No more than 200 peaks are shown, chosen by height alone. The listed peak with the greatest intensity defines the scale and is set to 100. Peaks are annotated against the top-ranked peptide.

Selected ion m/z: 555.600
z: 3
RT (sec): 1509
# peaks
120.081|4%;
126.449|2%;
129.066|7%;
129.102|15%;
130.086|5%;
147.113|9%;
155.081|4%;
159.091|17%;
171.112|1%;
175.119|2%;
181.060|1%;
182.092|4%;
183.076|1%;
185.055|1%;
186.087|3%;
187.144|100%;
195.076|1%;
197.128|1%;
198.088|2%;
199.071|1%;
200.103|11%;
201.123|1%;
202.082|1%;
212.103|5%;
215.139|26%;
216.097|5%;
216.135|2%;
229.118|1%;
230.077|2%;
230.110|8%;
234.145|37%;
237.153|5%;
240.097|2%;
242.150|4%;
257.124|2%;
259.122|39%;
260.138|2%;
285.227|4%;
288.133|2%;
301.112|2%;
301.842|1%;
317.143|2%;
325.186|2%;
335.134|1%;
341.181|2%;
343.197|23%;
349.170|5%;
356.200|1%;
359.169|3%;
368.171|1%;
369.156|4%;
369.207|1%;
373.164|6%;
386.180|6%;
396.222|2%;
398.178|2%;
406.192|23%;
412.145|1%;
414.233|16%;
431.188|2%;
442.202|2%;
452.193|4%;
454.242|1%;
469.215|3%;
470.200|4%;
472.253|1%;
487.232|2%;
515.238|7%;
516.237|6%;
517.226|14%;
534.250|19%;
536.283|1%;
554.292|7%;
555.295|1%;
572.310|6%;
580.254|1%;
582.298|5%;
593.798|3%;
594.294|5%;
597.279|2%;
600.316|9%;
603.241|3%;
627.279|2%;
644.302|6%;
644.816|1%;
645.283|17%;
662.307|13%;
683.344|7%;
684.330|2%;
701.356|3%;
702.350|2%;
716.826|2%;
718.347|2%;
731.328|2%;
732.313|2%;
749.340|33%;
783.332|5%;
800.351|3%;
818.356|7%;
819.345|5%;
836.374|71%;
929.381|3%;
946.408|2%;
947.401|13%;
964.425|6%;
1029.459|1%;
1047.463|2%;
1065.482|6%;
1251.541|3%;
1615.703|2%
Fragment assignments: y1-H2O 129.102; y1-NH3 130.086; y1 147.113; imm(W) 159.091; QG internal 186.087; a2 187.144; b2-H2O 197.128; QS-H2O internal 198.088; QA internal 200.103; b2 215.139; QS internal 216.097; y2-H2O 216.135; y2 234.145; LQ internal 242.150; QQ internal 257.124; WT-CO internal 260.138; WT internal 288.133; QGD internal 301.112; TQS internal 317.143; b3-H2O 325.186; b3 343.197; y3 349.170; AWT internal 359.169; QAW internal 386.180; b4-H2O 396.222; y4 406.192; b4 414.233; QSSQ internal 431.188; QAWT internal 487.232; y5-NH3 517.226; y5 534.250; b5-H2O 582.298; b5 600.316; y6-H2O 644.302; y6-NH3 645.283; y6 662.307; b6-H2O 683.344; b6-NH3 684.330; b6 701.356; y13-H2O^2+ 716.826; y7-H2O 731.328; y7-NH3 732.313; y7 749.340; y8-H2O 818.356; y8-NH3 819.345; y8 836.374; y9-NH3 947.401; y9 964.425; y10-H2O 1047.463; y10 1065.482
Top candidate: TLQAWTQSSQQGDSK
Estimated confidence: 0.99
Modified residues: none | Monoisotopic mass: 1663.7802 Da | Matched intensity: 74% | Cleavages seen: 13 of 14 | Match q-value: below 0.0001 | Protein: Protein kinase domain-containing protein (SMACR_02970, A0A8S9A330) | Neutral mass: 1663.778 Da | Residues the ladder does not order: T1-L2

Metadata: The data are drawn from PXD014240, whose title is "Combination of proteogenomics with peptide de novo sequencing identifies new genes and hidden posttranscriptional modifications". Organism: Sordaria macrospora. The sample: strain: R19027 (wild type); genotype: wild type; genome: PRJNA391581; material: mycelium; time: 7 days; medium: BMM liquid medium; method: trypsin digestion, pH 8. Digestion: trypsin.